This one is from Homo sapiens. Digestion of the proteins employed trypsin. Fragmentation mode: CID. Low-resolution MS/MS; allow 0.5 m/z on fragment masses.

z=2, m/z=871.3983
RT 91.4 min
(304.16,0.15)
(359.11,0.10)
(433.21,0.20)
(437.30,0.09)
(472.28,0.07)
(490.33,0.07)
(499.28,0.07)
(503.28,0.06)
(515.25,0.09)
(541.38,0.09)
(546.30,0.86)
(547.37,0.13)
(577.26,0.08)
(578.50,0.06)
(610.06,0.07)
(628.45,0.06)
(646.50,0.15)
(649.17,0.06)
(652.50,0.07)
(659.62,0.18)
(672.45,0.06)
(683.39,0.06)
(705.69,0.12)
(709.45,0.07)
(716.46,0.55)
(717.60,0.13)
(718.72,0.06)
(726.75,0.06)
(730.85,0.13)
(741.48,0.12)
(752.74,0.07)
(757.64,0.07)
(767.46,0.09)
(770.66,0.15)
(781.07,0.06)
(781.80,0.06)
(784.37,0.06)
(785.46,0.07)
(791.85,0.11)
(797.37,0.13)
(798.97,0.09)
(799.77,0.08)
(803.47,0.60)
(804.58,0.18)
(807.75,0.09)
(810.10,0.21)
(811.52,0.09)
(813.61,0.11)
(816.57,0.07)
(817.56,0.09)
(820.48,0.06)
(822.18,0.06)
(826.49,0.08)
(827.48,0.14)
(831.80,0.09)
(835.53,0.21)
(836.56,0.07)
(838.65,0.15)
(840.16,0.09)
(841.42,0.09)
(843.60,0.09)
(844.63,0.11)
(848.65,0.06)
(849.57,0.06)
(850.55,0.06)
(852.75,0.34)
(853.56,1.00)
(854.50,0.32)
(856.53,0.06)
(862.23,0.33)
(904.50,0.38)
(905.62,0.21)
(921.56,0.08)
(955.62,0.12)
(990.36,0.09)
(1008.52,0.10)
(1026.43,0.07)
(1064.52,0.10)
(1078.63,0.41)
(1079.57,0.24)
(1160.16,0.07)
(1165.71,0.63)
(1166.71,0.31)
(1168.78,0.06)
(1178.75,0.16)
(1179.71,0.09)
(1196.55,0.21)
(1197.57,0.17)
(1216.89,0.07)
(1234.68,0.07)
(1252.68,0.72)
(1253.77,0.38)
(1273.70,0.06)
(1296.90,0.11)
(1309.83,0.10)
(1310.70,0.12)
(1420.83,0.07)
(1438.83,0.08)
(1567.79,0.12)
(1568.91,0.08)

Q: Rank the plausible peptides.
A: {"DSSSLSSC(pam)TSGILEER": 0.90}

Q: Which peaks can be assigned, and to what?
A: 546.30 (y4); 1252.68 (y11); 1165.71 (y10); 803.47 (y7); 716.46 (y6); 1078.63 (y9); 1253.77 (y11+i); 904.50 (y8); 862.23 (parent-H2O^2); 1166.71 (y10+i); 1079.57 (y9+i); 905.62 (y8+i); 1196.55 (b12); 433.21 (y3); 804.58 (y7+i); 1197.57 (b12+i); 770.66 (y14^2); 304.16 (y2); 547.37 (y4+i); 717.60 (y6+i); 1567.79 (b15); 1008.52 (b10-H2O); 359.11 (b4-H2O); 577.26 (b6); 1568.91 (b15+i); 1026.43 (b10); 472.28 (b5-H2O); 490.33 (b5); 785.46 (y7-H2O); 1234.68 (y11-H2O); 683.39 (y12^2); 820.48 (b8-H2O)

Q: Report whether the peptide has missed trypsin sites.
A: Zero.

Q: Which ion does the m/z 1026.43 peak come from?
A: The peak at m/z 1026.43 is assigned to b10, which represents the first 10 residues (DSSSLSSCTS), charge 1+.

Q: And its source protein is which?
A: Cdc42 effector protein 4 (CDC42EP4, Q9H3Q1), residues 306 to 321.